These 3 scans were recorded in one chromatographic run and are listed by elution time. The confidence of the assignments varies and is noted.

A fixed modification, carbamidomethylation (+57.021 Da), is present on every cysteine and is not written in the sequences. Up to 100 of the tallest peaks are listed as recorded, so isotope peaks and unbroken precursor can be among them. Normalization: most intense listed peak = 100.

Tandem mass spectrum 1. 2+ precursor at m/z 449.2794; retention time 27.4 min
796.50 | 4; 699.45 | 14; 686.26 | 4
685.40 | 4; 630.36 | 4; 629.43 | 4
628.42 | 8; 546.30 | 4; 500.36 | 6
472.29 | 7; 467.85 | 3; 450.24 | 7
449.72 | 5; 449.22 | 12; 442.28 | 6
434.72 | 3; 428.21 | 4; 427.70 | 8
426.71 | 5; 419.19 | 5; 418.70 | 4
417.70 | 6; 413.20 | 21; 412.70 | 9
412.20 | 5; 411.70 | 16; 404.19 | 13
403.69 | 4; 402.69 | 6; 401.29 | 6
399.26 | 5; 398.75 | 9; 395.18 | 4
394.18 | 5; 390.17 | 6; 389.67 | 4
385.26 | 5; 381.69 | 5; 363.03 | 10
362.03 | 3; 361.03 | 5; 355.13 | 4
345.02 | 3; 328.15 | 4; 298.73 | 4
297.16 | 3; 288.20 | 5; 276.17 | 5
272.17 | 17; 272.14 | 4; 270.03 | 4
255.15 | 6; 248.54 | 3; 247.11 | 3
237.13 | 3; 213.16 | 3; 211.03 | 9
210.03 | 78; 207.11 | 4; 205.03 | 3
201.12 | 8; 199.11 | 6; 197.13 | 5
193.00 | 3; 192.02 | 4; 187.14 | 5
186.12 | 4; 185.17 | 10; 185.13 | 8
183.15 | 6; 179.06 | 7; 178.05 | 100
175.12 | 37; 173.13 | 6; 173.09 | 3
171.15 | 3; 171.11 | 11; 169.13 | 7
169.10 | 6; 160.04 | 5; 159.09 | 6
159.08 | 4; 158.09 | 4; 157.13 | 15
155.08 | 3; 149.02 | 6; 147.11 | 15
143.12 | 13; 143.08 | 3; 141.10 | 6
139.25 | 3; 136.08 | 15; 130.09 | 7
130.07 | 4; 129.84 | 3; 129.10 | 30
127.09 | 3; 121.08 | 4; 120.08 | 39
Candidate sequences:
  TPAQVLIR (long shot)
  TPAQVIIR (long shot)
  TPAQVLLR (long shot)
Mass alone cannot separate the I and L versions.
Marked peaks for the first candidate:
ion	m/z
y1-NH3	158.09
a2	171.11
y1	175.12
b2	199.11
y2	288.20
y7++	398.75
y7++ iso1	399.26
y3	401.29
y4	500.36
y5	628.42
y6	699.45
y7	796.50

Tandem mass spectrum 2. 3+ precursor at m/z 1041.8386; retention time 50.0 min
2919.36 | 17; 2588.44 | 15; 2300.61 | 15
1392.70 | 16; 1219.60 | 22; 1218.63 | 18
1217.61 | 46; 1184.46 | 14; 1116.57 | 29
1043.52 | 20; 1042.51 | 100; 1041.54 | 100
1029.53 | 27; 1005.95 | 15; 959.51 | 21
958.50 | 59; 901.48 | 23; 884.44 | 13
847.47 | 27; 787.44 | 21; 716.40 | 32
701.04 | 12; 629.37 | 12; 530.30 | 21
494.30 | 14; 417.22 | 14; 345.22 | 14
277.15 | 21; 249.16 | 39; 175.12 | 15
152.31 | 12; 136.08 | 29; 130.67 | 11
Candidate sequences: no confident match

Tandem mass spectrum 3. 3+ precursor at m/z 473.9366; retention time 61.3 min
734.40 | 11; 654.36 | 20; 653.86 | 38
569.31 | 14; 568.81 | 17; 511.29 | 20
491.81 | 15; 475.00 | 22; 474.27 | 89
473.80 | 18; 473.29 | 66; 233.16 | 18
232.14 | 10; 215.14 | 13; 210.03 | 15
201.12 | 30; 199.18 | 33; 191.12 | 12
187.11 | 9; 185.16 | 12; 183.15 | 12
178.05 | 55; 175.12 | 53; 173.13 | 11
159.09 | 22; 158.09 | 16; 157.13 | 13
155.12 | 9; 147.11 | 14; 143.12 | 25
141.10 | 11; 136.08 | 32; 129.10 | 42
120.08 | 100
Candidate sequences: no confident match

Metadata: Proteins run on SDS-PAGE (short or long migration), excised from a single band, with or without cysteine reduction/alkylation, trypsin digestion; Orbitrap Exploris 480 data-dependent acquisition. Sample conditions: material: tomb wall material. Cleavage enzyme: trypsin. Instrument = Orbitrap Exploris 480.